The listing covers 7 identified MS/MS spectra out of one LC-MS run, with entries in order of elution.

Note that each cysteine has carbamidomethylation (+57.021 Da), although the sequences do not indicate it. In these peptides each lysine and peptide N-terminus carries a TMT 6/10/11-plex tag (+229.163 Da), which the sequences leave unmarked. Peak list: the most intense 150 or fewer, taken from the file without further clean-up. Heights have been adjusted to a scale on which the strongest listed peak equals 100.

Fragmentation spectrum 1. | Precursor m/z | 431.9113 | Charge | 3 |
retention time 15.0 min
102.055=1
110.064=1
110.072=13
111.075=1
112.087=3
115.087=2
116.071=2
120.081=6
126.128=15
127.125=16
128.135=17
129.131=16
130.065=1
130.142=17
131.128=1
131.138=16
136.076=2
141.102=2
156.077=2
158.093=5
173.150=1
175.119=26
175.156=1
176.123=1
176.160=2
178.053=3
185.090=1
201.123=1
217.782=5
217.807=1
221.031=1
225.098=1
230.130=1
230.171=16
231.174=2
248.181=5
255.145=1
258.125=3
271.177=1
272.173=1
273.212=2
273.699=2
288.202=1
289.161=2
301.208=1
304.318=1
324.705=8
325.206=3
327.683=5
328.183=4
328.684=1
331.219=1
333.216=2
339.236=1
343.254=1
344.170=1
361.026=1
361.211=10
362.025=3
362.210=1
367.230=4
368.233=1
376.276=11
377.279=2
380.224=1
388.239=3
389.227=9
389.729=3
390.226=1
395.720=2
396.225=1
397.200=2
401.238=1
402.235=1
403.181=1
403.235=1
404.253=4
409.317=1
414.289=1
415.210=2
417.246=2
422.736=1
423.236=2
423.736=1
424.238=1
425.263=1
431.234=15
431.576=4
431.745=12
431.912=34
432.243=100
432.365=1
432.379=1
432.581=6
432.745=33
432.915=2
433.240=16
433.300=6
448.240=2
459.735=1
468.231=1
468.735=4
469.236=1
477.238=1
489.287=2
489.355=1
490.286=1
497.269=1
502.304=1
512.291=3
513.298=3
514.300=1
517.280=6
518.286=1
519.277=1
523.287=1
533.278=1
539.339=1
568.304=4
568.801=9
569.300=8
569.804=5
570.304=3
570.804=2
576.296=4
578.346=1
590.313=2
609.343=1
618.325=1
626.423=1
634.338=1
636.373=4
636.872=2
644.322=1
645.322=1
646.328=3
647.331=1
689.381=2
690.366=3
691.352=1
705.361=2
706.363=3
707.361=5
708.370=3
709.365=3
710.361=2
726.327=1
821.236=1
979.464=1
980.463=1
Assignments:
y1 +K: 376.276
y2 +L: 489.355
y3 +H: 626.423
y4++ +E(na): 389.227
y6++ +SE: 497.269
b1 +A: 301.208
b2 +S: 388.239
b3 +E: 517.280
b5++ +E(na)H: 403.181
b6++ +L: 459.735
y4-H2O++: 380.224
a1: 273.212
a3: 489.287
precursor+++: 431.912
E immonium: 102.055
H immonium: 110.072
intact tag: 230.171
reporter ion: 126.128
reporter ion: 127.125
reporter ion: 128.135
reporter ion: 129.131
reporter ion: 130.142
reporter ion: 131.138
H immonium isotope: 111.075
intact tag isotope: 231.174
y1 isotope: 377.279
y4++ isotope: 389.729
b3 isotope: 518.286
Best match: ASEEHLK and a sodium ion in place of a proton (+21.982 Da), position not fixed by the fragments
Est. probability: 0.90

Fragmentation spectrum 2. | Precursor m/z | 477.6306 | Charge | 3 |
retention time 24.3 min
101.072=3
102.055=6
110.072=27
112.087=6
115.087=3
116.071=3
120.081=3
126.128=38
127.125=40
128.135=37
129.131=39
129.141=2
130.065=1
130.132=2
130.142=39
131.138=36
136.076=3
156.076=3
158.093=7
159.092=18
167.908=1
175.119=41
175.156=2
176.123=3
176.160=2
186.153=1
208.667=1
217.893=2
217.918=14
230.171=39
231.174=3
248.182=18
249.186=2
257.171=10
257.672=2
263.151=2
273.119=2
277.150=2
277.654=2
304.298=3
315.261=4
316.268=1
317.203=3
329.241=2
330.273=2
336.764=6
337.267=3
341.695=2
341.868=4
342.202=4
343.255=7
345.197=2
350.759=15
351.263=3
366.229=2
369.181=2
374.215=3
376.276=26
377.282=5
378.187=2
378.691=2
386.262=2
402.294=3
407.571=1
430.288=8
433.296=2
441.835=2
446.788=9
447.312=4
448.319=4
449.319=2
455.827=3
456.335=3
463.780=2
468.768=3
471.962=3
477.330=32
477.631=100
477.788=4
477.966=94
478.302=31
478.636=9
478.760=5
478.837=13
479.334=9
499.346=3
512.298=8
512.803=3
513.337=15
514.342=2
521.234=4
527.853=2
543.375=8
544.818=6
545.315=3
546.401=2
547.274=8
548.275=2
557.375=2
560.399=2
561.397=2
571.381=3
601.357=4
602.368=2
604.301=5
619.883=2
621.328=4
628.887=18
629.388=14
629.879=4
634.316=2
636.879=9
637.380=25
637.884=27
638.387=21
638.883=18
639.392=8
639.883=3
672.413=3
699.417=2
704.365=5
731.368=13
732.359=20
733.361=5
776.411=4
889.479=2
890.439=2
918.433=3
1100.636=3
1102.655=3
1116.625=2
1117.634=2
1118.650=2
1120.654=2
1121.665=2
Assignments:
y1 +R: 175.119
y5: 521.234
y6 +L: 634.316
y7 +P: 731.368
y8++ +K: 544.818
b1 +L: 343.255
b2++ +K: 350.759
b4++ +PL: 455.827
b5++ +S: 499.346
b6++ +G: 527.853
b7++ +S: 571.381
b8++ +D: 628.887
y1-NH3: 158.093
y2-NH3: 273.119
b4-NH3++: 447.312
b8-H2O++: 619.883
a1: 315.261
precursor-NH3+++: 471.962
precursor+++: 477.631
R-NH3 immonium: 112.087
intact tag: 230.171
reporter ion: 126.128
reporter ion: 127.125
reporter ion: 128.135
reporter ion: 129.131
reporter ion: 129.141
reporter ion: 130.132
reporter ion: 130.142
reporter ion: 131.138
y1 isotope: 176.123
intact tag isotope: 231.174
a1 isotope: 316.268
b2++ isotope: 351.263
precursor+++ isotope: 477.966
precursor+++ 2nd isotope: 478.302
precursor+++ 3rd isotope: 478.636
b8++ isotope: 629.388
Best match: LKPLSGSDR
Est. probability: 0.99
Molecular formula: C57[13C]8H113N15[15N]2O18
Precursor mass error: +2.9 ppm

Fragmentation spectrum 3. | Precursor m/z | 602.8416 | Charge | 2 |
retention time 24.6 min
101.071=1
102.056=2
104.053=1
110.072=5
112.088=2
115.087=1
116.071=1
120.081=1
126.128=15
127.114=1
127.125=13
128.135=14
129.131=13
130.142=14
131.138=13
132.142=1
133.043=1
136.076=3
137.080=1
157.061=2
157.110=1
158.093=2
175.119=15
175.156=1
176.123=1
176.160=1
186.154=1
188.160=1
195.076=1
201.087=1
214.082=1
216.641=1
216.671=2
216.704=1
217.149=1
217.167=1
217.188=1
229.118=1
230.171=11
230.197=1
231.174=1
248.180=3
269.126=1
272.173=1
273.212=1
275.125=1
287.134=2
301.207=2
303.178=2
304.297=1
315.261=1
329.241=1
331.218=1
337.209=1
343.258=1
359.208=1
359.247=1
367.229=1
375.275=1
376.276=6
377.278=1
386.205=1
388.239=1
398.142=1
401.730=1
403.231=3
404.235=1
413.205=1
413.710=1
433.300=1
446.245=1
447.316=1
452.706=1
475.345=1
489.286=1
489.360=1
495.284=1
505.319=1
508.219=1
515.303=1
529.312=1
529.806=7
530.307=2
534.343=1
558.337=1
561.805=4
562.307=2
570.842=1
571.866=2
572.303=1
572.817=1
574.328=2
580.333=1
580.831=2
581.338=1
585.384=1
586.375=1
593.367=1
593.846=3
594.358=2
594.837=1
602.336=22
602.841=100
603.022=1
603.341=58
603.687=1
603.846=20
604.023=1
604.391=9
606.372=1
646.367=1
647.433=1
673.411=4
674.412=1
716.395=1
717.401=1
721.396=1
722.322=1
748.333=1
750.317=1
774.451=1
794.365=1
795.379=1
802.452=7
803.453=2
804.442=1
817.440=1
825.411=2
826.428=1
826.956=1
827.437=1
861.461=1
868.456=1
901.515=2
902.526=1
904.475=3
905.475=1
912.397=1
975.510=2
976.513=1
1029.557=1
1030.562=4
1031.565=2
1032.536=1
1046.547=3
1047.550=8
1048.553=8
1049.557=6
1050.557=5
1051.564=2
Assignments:
y1 +R: 175.119
y3 +VE: 403.231
y6 +LAE: 716.395
y7 +T: 817.440
y8 +S: 904.475
b1 +A: 301.207
b2 +S: 388.239
b3 +T: 489.286
b5 +LA: 673.411
b6 +E: 802.452
b7 +V: 901.515
b8 +E: 1030.562
y1-H2O: 157.110
y1-NH3: 158.093
y2-NH3: 287.134
y3-NH3: 386.205
a1: 273.212
precursor++: 602.841
E immonium: 102.056
R-NH3 immonium: 112.088
intact tag: 230.171
reporter ion: 126.128
reporter ion: 127.125
reporter ion: 128.135
reporter ion: 129.131
reporter ion: 130.142
reporter ion: 131.138
reporter ion isotope: 132.142
y1 isotope: 176.123
intact tag isotope: 231.174
y3 isotope: 404.235
precursor++ isotope: 603.341
precursor++ 2nd isotope: 603.846
b5 isotope: 674.412
y6 isotope: 717.401
b6 isotope: 803.453
y8 isotope: 905.475
b8 isotope: 1031.565
Best match: ASTLAEVER
Est. probability: 0.99
Molecular formula: C48[13C]4H90N13[15N]O18
Precursor mass error: +2.0 ppm

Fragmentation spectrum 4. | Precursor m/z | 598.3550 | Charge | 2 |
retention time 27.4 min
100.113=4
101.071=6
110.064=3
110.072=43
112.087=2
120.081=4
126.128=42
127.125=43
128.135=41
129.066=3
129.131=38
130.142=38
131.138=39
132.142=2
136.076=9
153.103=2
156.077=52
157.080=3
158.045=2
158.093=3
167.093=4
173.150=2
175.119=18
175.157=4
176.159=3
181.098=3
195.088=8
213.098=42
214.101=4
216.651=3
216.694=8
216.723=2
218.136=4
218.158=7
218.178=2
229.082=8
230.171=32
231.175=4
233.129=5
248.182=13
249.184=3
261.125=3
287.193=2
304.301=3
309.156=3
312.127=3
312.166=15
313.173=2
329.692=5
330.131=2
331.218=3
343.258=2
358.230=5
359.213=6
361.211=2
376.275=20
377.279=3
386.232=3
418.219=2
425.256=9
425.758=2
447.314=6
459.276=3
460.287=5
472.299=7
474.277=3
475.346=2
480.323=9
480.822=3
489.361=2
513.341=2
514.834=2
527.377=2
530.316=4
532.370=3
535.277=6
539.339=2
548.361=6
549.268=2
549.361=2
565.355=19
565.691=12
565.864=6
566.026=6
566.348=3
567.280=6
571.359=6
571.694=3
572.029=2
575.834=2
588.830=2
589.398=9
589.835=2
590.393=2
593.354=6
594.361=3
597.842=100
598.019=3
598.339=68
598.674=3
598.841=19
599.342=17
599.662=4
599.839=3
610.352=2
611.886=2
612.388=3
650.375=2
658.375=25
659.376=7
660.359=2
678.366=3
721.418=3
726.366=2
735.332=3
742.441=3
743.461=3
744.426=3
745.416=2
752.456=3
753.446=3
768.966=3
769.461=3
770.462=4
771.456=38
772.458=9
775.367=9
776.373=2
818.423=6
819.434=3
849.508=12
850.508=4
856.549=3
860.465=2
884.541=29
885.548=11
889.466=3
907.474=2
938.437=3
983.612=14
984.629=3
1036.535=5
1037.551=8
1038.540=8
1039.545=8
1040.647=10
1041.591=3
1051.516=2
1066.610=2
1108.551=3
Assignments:
y1 +H: 156.077
y2 +G: 213.098
y3 +V: 312.166
y4 +I: 425.256
b1 +Q: 358.230
b2 +T: 459.276
b3 +A: 530.316
b4 +Q: 658.375
b5 +L: 771.456
b6 +I: 884.541
b7 +V: 983.612
y2-H2O: 195.088
b5-H2O: 753.446
a5: 743.461
a6: 856.549
Q immonium: 101.071
H immonium: 110.072
intact tag: 230.171
reporter ion: 126.128
reporter ion: 127.125
reporter ion: 128.135
reporter ion: 129.131
reporter ion: 130.142
reporter ion: 131.138
reporter ion isotope: 132.142
y1 isotope: 157.080
y2 isotope: 214.101
intact tag isotope: 231.175
y3 isotope: 313.173
b4 isotope: 659.376
b5 isotope: 772.458
b6 isotope: 885.548
Best match: QTAQLIVGH
Est. probability: 0.99
Molecular formula: C50[13C]4H91N14[15N]O15
Precursor mass error: +2.6 ppm

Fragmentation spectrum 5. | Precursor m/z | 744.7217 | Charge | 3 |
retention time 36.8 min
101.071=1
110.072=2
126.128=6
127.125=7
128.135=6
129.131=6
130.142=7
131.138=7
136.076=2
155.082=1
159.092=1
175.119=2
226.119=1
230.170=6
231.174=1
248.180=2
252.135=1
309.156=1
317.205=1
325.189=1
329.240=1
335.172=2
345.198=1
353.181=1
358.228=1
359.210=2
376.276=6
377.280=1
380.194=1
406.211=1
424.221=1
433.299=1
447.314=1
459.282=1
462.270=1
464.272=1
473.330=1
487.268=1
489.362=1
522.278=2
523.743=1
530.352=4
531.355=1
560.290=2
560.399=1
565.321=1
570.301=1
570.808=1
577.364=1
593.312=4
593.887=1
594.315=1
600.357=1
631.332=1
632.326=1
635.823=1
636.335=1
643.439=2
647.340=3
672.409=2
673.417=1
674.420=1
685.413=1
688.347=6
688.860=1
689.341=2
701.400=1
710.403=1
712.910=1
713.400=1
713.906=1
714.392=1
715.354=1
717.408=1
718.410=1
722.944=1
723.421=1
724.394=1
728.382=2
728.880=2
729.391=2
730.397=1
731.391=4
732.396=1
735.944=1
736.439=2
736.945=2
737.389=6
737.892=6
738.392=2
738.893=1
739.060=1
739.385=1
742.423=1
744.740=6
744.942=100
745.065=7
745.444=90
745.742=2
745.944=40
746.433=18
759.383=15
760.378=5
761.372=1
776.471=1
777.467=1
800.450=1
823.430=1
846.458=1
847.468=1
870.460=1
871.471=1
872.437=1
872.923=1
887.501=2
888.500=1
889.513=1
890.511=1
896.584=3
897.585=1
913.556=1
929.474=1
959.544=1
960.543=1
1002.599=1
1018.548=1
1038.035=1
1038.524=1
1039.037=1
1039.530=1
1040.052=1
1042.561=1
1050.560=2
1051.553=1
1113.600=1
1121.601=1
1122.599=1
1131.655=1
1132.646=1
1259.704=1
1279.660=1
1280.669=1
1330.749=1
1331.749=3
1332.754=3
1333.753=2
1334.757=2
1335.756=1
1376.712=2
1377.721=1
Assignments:
y1 +R: 175.119
y4 +SLS: 462.270
y6 +PL: 672.409
y8 +QS: 887.501
y9 +Y: 1050.560
y10 +A: 1121.601
y12 +GT: 1279.660
y13 +P: 1376.712
y13++: 688.860
y14++ +P: 737.389
b1 +N(deam): 345.198
b3 +TN: 560.290
b4 +A: 631.332
b5 +G: 688.347
b6 +A: 759.383
y7-NH3: 742.423
y8-NH3: 870.460
y14-H2O++: 728.382
y14-NH3++: 728.880
a1: 317.205
a6: 731.391
precursor-NH3+++: 739.060
GAP internal: 226.119
PPG internal: 252.135
PPGT internal: 353.181
PPGTA internal: 424.221
Q immonium: 101.071
Y immonium: 136.076
intact tag: 230.170
reporter ion: 126.128
reporter ion: 127.125
reporter ion: 128.135
reporter ion: 129.131
reporter ion: 130.142
reporter ion: 131.138
intact tag isotope: 231.174
y6 isotope: 673.417
y6 2nd isotope: 674.420
a6 isotope: 732.396
y14++ isotope: 737.892
y14++ 2nd isotope: 738.392
y14++ 3rd isotope: 738.893
y8-NH3 isotope: 871.471
y8 isotope: 888.500
y10 isotope: 1122.599
y12 isotope: 1280.669
y13 isotope: 1377.721
Best match: N(deam)TNAGAPPGTAYQSPLSLSR
Est. probability: 0.90
Other possibilities: NTN(deam)AGAPPGTAYQSPLSLSR 0.10
Molecular formula: C93[13C]4H155N26[15N]O33
Precursor mass error: +2.1 ppm

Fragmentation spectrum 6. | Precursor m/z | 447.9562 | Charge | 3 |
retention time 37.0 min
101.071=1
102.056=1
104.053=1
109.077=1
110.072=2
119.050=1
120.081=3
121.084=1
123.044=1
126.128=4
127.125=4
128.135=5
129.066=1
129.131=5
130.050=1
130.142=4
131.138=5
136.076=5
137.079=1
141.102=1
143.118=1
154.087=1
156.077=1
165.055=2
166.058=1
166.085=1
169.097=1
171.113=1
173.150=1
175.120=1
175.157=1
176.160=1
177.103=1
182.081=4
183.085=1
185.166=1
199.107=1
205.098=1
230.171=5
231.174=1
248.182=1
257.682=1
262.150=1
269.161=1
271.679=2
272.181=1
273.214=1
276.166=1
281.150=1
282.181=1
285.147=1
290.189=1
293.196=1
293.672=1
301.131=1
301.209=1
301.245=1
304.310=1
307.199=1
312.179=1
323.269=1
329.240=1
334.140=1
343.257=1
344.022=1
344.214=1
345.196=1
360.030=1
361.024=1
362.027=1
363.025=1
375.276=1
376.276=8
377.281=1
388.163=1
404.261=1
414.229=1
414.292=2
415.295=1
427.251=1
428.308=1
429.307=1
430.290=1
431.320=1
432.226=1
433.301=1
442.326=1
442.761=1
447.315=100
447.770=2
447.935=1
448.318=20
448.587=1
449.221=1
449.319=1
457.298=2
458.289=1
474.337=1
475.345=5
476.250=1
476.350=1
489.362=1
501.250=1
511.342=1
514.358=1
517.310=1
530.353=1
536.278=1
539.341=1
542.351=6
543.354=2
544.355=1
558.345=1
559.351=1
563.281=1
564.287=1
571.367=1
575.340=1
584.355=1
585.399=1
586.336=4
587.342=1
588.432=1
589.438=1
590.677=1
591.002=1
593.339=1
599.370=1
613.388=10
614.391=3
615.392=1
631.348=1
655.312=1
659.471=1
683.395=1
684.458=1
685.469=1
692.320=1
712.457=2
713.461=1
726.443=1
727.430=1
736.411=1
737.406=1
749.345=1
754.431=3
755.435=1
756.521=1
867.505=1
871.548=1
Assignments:
y1 +K: 376.276
y2 +V: 475.345
y3 +I: 588.432
y4 +A: 659.471
y5 +P: 756.521
b1 +N: 344.214
b2 +L: 457.298
b3 +Q(deam): 586.336
b4 +P: 683.395
b5 +A: 754.431
b5-NH3: 737.406
a3: 558.345
PAI internal: 282.181
intact tag: 230.171
reporter ion: 126.128
reporter ion: 127.125
reporter ion: 128.135
reporter ion: 129.131
reporter ion: 130.142
reporter ion: 131.138
intact tag isotope: 231.174
y1 isotope: 377.281
y2 isotope: 476.350
a3 isotope: 559.351
b3 isotope: 587.342
y3 isotope: 589.438
b5 isotope: 755.435
Best match: NLQ(deam)PAIVK
Est. probability: 0.90
Other possibilities: N(deam)LQPAIVK 0.05
Molecular formula: C56[13C]8H110N12[15N]2O16
Precursor mass error: +2.6 ppm

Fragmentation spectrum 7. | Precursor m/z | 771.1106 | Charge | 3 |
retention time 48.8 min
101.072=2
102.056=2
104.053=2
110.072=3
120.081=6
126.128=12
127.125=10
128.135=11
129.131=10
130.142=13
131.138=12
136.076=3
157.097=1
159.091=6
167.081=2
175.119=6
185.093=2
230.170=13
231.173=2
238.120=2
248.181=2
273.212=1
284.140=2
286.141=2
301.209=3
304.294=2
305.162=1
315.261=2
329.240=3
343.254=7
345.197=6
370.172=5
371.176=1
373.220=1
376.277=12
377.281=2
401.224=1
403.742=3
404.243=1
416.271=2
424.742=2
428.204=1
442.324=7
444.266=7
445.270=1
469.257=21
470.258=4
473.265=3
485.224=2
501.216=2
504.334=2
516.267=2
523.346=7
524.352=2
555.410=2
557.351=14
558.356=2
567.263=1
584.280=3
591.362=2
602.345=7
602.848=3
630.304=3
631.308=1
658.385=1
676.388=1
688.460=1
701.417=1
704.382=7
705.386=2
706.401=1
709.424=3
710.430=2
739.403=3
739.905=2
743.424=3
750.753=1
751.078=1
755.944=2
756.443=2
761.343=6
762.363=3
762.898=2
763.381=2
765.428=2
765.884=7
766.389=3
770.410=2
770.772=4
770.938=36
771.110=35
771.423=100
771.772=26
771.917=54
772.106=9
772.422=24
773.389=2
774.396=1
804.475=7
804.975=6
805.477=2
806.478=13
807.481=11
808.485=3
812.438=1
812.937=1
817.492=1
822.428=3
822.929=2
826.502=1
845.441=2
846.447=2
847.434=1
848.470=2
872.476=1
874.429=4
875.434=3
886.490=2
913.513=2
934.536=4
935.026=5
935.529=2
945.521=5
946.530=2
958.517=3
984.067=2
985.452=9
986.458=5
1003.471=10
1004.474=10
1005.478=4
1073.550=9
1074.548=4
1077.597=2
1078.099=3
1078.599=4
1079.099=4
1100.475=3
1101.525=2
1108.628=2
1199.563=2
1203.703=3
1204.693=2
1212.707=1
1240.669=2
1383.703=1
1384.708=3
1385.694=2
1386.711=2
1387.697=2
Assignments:
y1 +K: 376.277
y2 +Q: 504.334
y4 +AI: 688.460
y9: 1203.703
y9++: 602.345
y12++ +PPL: 755.944
y13++ +P: 804.475
y15++ +PY: 934.536
y16++ +V: 984.067
b1 +D: 345.197
b2 +V: 444.266
b4 +PY: 704.382
b8: 1108.628
a2: 416.271
a4: 676.388
precursor-NH3+++: 765.428
precursor+++: 771.110
Q immonium: 101.072
Y immonium: 136.076
intact tag: 230.170
reporter ion: 126.128
reporter ion: 127.125
reporter ion: 128.135
reporter ion: 129.131
reporter ion: 130.142
reporter ion: 131.138
intact tag isotope: 231.173
y1 isotope: 377.281
b2 isotope: 445.270
y9++ isotope: 602.848
b4 isotope: 705.386
y12++ isotope: 756.443
y13++ isotope: 804.975
y13++ 2nd isotope: 805.477
Best match: DVPYPPPLPPAVEAIQK with a sodium ion in place of a proton (+21.982 Da) (unlocalised)
Est. probability: 0.90

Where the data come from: Sample: Rattus norvegicus. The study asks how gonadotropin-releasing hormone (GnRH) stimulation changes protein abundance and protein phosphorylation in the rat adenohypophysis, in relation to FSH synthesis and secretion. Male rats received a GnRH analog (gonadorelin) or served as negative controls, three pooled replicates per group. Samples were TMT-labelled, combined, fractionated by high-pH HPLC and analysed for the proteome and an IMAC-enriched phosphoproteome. Recorded for this sample: material: adenohypophysis; multiplexed conditions: negative control and GnRH (gonadorelin) treated. Cleaved with trypsin. MS2 spectra: HCD, acquired on Q Exactive HF.